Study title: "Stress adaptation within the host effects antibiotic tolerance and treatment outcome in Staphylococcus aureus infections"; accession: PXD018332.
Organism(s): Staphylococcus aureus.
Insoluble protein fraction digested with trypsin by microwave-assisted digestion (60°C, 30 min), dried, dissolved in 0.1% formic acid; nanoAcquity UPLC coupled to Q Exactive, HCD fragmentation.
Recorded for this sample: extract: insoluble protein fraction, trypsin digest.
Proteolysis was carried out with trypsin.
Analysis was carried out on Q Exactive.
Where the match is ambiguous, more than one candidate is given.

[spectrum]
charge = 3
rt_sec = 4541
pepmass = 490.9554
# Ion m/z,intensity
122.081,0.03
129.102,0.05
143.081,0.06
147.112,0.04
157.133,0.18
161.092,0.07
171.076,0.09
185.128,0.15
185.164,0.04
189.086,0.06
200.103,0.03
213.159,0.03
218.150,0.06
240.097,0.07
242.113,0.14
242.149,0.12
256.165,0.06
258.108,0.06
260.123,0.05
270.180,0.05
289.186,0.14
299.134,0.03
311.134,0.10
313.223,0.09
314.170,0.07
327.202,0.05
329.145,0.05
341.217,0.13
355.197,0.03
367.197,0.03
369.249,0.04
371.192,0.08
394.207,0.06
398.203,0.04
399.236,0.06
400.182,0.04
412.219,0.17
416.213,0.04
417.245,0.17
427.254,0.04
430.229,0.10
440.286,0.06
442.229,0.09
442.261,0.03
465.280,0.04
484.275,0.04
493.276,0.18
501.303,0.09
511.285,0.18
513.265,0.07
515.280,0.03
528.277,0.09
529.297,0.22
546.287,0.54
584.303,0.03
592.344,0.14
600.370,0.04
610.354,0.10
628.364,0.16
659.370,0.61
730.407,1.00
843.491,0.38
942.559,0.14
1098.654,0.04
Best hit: STALGVVIAIEQAAK
Match probability: 99%
Close rivals: none
Molecular formula: C65H115N17O21
Monoisotopic mass: 1469.8453 Da
Precursor error: -0.7 ppm
Backbone bonds with an ion: 13 of 14
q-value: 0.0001
From protein: NAD-specific glutamate dehydrogenase (gluD, Q99VD0)
Protein positions: 189-203
Organism: Staphylococcus aureus
Measured neutral mass: 1469.844 Da
Residues the ladder does not order: S1-T2
Assigned peaks: 147.112: y1 +K; 218.150: y2 +A; 289.186: y3 +A; 417.245: y4 +Q; 546.287: y5 +E; 659.370: y6 +I; 730.407: y7 +A; 843.491: y8 +I; 942.559: y9 +V; 1098.654: y11 +GV; 189.086: b2 +ST; 260.123: b3 +A; 430.229: b5 +LG; 529.297: b6 +V; 628.364: b7 +V; 129.102: y1-18; 399.236: y4-18; 528.277: y5-18; 171.076: b2-18; 242.113: b3-18; 355.197: b4-18; 412.219: b5-18; 511.285: b6-18; 610.354: b7-18; 161.092: a2; 501.303: a6; 600.370: a7; 143.081: internal AA; 157.133: internal AL-28; 185.128: internal AL; 185.164: internal VI-28; 200.103: internal QA; 213.159: internal VI; 240.097: internal EQ-18; 242.149: internal ALG; 256.165: internal GVV; 258.108: internal EQ; 270.180: internal LGV; 311.134: internal EQA-18; 314.170: internal AIE; 329.145: internal EQA; 341.217: internal ALGV; 369.249: internal LGVV; 371.192: internal IEQ; 400.182: internal EQAA; 427.254: internal IAIE; 442.229: internal AIEQ